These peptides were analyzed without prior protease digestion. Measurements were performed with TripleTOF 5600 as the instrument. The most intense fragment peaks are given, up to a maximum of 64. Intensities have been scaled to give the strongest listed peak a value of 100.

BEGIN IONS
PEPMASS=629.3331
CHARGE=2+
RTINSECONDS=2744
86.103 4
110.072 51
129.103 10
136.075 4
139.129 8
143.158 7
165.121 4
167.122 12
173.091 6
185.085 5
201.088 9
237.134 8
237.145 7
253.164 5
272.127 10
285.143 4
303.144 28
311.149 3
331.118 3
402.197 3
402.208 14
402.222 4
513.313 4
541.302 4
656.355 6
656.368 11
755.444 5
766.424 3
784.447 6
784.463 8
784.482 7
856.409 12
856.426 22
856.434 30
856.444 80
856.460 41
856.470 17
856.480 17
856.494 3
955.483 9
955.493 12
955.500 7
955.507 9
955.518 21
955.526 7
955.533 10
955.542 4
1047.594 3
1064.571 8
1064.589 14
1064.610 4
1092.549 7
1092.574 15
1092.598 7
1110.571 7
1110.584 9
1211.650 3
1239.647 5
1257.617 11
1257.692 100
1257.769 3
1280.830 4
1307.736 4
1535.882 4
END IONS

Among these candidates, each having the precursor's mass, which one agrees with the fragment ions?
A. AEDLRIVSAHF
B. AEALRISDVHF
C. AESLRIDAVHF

Answer: B

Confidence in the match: 99%
Peaks accounted for:
ion	m/z
immonium H	110.072
a2	173.091
b2	201.088
b3	272.127
y2	303.144
y3	402.208
a5	513.313
b5	541.302
y7-NH3	856.434
b8	856.460
b9	955.518
b10	1092.574